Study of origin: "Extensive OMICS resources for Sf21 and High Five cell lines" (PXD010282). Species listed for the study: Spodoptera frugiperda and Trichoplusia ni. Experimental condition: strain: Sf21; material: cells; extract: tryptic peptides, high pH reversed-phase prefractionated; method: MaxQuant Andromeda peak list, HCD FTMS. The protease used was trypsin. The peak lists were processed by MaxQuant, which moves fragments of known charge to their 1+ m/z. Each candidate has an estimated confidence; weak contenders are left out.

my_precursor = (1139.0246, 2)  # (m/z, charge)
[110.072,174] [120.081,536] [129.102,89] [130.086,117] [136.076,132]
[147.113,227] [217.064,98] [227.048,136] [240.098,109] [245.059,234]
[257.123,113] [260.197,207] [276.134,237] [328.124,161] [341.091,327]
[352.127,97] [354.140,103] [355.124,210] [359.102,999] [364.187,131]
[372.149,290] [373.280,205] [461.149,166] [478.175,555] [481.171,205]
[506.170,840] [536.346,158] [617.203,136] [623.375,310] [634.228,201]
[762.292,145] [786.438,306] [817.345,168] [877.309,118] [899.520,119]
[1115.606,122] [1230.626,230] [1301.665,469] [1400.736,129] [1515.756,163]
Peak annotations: y1 +K = 147.113, y2 +L = 260.197, y3 +L = 373.280, y4 +Y = 536.346, y5 +S = 623.375, y6 +Y = 786.438, y7 +I = 899.520, y9 +SE = 1115.606, y10 +D = 1230.626, y11 +A = 1301.665, y12 +V = 1400.736, y13 +D = 1515.756, b2 +C[Pyro-carbamidomethyl]T = 245.059, b3 +N = 359.102, b4 +F = 506.170, b5 +Q = 634.228, b6 +Q = 762.292, b7 +D = 877.309, y1-H2O = 129.102, y1-NH3 = 130.086, b2-H2O = 227.048, b3-H2O = 341.091, b5-NH3 = 617.203, a2 = 217.064, a4 = 478.175, int(QQ) = 257.123, int(FQ) = 276.134, int(IYS) = 364.187, int(QQD) = 372.149, immonium F = 120.081, immonium Y = 136.076
Peptide call: C[Pyro-carbamidomethyl]TNFQQDVADSEIYSYLLK (more likely than not)
Observed mass: 2276.035 Da